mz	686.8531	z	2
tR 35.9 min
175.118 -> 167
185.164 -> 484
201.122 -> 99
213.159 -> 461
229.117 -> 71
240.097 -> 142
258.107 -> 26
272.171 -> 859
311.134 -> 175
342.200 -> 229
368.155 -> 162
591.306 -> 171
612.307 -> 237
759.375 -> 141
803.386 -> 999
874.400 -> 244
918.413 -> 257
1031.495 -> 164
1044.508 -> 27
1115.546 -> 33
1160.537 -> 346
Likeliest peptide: IVELDPDTSVER
Probability: 0.99
Modified residues: none
Formula: C58H97N15O23
Calculated monoisotopic mass: 1371.6882 Da
Precursor error: +2.5 ppm
Matched intensity: 63%
Cleavages seen: 6 of 11
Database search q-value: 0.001
Marked peaks:
175.118 -> 167 <y1>
185.164 -> 484 <a2>
201.122 -> 99 <int VE-CO>
213.159 -> 461 <b2>
229.117 -> 71 <int VE>
240.097 -> 142 <?>
258.107 -> 26 <?>
272.171 -> 859 <?>
311.134 -> 175 <?>
342.200 -> 229 <b3>
368.155 -> 162 <?>
591.306 -> 171 <y5>
612.307 -> 237 <?>
759.375 -> 141 <?>
803.386 -> 999 <y7>
874.400 -> 244 <?>
918.413 -> 257 <y8>
1031.495 -> 164 <y9>
1044.508 -> 27 <?>
1115.546 -> 33 <?>
1160.537 -> 346 <y10>

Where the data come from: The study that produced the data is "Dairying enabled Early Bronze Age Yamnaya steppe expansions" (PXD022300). Ancient dental calculus from individuals of the western Eurasian steppe, from the Eneolithic to the Late Bronze Age, was analysed by shotgun palaeoproteomics. The aim was to detect dietary milk proteins and their animal source, and to test whether dairying began at the start of the Early Bronze Age. Each run is one individual's calculus extract. Recorded for this sample: organism: Homo sapiens; material: dental calculus (ancient). Proteins were cut into peptides with trypsin. Mass spectrometer used: Q Exactive HF.